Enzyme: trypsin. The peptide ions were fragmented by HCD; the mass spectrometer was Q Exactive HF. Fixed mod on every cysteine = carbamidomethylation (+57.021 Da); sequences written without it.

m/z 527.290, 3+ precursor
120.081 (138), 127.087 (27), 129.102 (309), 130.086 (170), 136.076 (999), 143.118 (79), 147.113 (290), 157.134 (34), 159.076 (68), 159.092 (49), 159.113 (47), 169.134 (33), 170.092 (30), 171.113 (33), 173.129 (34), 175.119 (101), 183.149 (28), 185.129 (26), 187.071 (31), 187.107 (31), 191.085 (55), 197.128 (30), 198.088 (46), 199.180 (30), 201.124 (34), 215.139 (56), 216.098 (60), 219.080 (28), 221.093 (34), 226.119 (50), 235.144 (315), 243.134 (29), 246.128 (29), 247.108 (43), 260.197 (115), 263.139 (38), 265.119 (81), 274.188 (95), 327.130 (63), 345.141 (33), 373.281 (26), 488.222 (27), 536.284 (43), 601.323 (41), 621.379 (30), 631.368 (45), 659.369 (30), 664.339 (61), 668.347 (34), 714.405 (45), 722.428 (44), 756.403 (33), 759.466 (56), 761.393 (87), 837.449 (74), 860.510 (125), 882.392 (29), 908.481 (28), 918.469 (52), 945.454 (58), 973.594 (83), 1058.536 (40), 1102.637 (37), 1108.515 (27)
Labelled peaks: y1 +K (147.113), y2 +L (260.197), y3 +I (373.281), y5 +EE (631.368), y6 +K (759.466), y7 +T (860.510), y8 +L (973.594), y9 +E (1102.637), y12^2+ +GGT (659.369), b2 +VY (263.139), y1-18 (129.102), y1-17 (130.086), a2 (235.144), int(GT) (159.076), int(LT-18) (197.128), int(GGT-18) (198.088), int(LT) (215.139), int(GGT) (216.098), int(YG) (221.093), int(EL) (243.134), int(GGTE) (345.141), Y immonium (136.076)
Ranked matches:
* VYGGTELTKEEILK (prob. 99%)
Calculated mass: 1578.8505 Da | Precursor neutral mass: 1578.848 Da